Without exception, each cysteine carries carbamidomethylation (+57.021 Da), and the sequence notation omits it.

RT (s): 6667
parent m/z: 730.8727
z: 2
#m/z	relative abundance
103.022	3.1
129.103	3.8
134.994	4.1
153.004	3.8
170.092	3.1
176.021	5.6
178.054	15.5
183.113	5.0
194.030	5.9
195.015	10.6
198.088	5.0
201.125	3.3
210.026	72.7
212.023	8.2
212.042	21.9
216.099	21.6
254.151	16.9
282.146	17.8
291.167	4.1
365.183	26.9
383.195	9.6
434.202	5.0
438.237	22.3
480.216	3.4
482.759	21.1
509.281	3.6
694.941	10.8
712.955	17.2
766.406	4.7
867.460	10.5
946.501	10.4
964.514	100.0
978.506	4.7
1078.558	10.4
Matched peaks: 291.167 y3 +GSK | 438.237 y4 +F | 766.406 y7 +NTI | 867.460 y8 +T | 964.514 y9 +P | 482.759 y9++ | 1078.558 y10 +N | 282.146 b3 +(-17.03)-QAV | 383.195 b4 +T | 129.103 y1-H2O | 946.501 y9-H2O | 365.183 b4-H2O | 254.151 a3 | 183.113 internal VT-H2O | 198.088 internal TN-H2O | 201.125 internal VT | 216.099 internal TN
Proposed sequence: (-17.03)-QAVTNPTNTIFGSK, almost certain
Mods: cyclisation to pyroglutamate on the N-terminus | Chemical formula: C64H101N17O22 | Precursor error: +0.1 ppm | Neutral mass: 1459.731 Da

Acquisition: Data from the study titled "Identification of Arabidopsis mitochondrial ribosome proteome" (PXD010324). Organism of origin: Arabidopsis thaliana. Recorded for this sample: material: purified mitochondria from flowers; dose: 100 mM KCl. Protein digestion was performed with trypsin. Mass spectrometer used: Q Exactive.